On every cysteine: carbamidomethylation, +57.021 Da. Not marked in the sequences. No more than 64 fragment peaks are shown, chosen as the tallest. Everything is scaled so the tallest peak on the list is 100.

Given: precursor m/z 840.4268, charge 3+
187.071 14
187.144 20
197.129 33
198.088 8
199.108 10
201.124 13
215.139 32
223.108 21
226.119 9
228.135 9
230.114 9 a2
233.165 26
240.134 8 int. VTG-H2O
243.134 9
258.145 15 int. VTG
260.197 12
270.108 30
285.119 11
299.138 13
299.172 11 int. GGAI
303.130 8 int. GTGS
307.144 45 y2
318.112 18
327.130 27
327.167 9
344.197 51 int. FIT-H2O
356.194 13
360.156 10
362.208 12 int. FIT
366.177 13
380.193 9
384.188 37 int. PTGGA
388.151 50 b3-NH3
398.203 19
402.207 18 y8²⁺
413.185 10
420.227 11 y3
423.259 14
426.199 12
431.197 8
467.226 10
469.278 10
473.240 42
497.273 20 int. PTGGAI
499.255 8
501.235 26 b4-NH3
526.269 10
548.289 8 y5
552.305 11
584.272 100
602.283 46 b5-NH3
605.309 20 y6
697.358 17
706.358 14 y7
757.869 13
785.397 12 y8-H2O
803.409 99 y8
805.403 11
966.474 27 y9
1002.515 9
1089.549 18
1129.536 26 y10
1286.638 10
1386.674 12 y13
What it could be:
#1 QEFITIGTGSVTGVYYPTGGAICK: probable
Chemical formula: C113H175N27O36S | Calculated mass: 2518.2414 Da | Mass error: +6.8 ppm | Observed mass: 2518.259 Da

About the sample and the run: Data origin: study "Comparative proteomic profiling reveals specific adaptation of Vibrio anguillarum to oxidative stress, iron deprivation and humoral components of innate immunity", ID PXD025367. The biological material was derived from Vibrio anguillarum. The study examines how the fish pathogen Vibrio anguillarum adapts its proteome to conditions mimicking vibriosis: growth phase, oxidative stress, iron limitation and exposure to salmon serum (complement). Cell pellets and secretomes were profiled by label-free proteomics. The peptides result from digestion with trypsin. The spectra come from Q Exactive, and fragmentation was by HCD.